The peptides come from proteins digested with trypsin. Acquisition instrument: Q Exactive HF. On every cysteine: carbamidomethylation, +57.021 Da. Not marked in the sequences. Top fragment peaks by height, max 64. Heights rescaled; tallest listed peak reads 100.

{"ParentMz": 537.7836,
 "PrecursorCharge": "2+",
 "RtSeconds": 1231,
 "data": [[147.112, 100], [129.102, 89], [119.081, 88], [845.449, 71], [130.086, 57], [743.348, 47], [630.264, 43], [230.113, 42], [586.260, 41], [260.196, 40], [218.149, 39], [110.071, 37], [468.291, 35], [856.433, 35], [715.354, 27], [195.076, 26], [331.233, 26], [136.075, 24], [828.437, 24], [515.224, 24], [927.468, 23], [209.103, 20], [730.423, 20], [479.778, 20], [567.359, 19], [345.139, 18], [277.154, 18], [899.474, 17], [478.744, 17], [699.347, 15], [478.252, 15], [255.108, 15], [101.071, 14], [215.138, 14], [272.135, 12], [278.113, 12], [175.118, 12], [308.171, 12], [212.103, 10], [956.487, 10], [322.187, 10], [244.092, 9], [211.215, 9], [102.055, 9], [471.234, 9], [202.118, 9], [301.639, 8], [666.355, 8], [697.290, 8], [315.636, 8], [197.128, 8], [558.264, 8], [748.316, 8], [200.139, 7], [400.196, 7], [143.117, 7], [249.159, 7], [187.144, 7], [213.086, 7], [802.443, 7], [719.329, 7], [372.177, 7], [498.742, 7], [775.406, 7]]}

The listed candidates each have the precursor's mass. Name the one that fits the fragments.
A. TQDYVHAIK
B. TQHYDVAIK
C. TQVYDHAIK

Select A (TQDYVHAIK). Tally of matched b and y ions: 9 for A, 5 for B and 6 for C.

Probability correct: 99%
Explained peaks:
147.112,y1
129.102,y1-H2O
845.449,y7
130.086,y1-NH3
230.113,b2
260.196,y2
110.071,immonium H
468.291,y4
331.233,y3
136.075,immonium Y
515.224,int(DYVH)
209.103,int(HA)
730.423,y6
567.359,y5
345.139,b3
478.744,y8-NH3++
478.252,y8-H2O++
101.071,immonium Q
308.171,int(VHA)
212.103,b2-H2O
956.487,y8-NH3
322.187,int(HAI)
244.092,int(QD)
471.234,int(YVHA)
202.118,a2
400.196,int(YVH)
213.086,b2-NH3